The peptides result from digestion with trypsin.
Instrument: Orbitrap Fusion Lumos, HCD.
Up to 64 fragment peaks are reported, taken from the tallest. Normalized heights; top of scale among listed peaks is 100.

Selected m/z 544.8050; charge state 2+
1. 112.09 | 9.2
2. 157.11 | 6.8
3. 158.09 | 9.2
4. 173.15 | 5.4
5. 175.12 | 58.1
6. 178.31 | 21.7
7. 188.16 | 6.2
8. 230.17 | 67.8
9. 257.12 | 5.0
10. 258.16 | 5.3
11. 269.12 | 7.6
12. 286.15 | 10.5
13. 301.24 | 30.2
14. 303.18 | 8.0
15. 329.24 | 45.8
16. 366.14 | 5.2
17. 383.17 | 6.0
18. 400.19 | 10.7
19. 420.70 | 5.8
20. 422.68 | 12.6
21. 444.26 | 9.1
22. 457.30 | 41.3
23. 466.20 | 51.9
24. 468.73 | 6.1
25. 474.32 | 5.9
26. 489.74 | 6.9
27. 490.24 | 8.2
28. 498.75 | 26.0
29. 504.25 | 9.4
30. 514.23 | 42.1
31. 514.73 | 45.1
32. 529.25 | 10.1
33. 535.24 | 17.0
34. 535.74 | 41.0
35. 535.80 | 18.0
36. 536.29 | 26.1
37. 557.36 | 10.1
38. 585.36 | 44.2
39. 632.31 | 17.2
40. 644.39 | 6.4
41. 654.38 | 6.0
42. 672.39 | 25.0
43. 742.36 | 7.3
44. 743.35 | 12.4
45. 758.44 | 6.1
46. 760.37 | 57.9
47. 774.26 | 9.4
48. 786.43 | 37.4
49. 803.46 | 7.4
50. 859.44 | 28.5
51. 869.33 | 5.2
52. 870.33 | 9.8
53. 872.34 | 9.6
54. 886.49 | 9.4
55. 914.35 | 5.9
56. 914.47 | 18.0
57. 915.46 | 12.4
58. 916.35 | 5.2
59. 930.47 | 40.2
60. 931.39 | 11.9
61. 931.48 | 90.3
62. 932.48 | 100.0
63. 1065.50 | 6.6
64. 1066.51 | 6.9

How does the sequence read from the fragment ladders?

Precursor (2+) at m/z 544.8050: neutral mass 1087.595 Da.

The y-ion series, read from the C-terminus, with a start of 19.018 (water plus a proton):
y1 175.12: +156.10 = R
y2 303.18: +128.06 = Q
y4 504.25: +201.07 = maybe N + S; order not shown
y5 632.31: +128.06 = Q
y6 760.37: +128.06 = Q
Whole peptide (MH+) minus the last y ion: 328.23 = V with the terminal +229.16

b ladder as read from the N-terminus, with a proton (1.007) as the base:
b1 329.24: +328.23 = V with the terminal +229.16
b2 457.30: +128.06 = Q
b3 585.36: +128.06 = Q
b4 672.39: +87.03 = S
b5 786.43: +114.04 = N
Last b ion to MH+ minus water: 284.16 = maybe Q + R; order not shown

Answer: the peptide is [TMT6plex]-VQQSNQR, with calculated mass 1087.594 Da.

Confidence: almost certain, 99%
What each peak is: {"immonium R-17": 112.09, "y1-18": 157.11, "y1-17": 158.09, "y1": 175.12, "whole tag": 230.17, "y2-17": 286.15, "a1": 301.24, "y2": 303.18, "b1": 329.24, "y3-17": 400.19, "b2": 457.30, "y4": 504.25, "p-18^2+": 535.80, "p-17^2+": 536.29, "a3": 557.36, "b3": 585.36, "y5": 632.31, "a4": 644.39, "b4-18": 654.38, "b4": 672.39, "y6-18": 742.36, "y6-17": 743.35, "a5": 758.44, "y6": 760.37, "b5": 786.43}